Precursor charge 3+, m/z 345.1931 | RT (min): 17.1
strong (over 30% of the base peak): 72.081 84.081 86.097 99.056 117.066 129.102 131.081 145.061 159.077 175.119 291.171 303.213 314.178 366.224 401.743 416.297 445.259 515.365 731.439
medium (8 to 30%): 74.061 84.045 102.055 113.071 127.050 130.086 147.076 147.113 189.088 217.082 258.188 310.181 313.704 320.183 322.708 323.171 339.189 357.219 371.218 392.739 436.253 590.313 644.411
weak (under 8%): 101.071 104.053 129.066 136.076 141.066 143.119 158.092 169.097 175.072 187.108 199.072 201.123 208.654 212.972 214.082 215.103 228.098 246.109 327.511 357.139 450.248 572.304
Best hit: GSSASEVLKR (confidence 99%)
Mods: none
Calculated monoisotopic mass: 1032.5564 Da
Bond coverage: 8 of 9
Species: Bos taurus
Precursor neutral mass: 1032.557 Da
Residues the ladder does not order: G1-S2
Ions assigned: 72.081 immonium V, 366.224 y6 2+, 117.066 a2, 131.081 internal SA-CO, 401.743 y7 2+, 145.061 b2, 731.439 y6, 445.259 y8 2+, 159.077 internal SA, 175.119 y1, 86.097 immonium L/I, 515.365 y4, 416.297 y3, 303.213 y2, 84.081 immonium K-NH3, 644.411 y5, 258.188 y4 2+, 217.082 internal SE, 102.055 immonium E, 127.050 b2-H2O, 313.704 y5-H2O 2+, 339.189 precursor-H2O 3+, 147.076 internal SS-CO, 392.739 y7-H2O 2+, 436.253 y8-H2O 2+, 322.708 y5 2+, 84.045 immonium E-H2O, 189.088 internal SE-CO, 357.219 y6-H2O 2+, 175.072 internal SS, 228.098 internal SSA-H2O, 141.066 internal SA-H2O, 214.082 b3-H2O, 246.109 internal SSA, 158.092 y1-NH3, 199.072 internal SE-H2O, 208.654 y3 2+

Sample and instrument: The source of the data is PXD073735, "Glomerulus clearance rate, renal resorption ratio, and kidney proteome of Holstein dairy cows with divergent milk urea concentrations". Sample from Bos taurus. The sample: strain: German Holstein; material: kidney cortex and medulla; medium: total mixed ration, 15% crude protein. The proteins were cleaved with trypsin. Recorded on Q Exactive HF.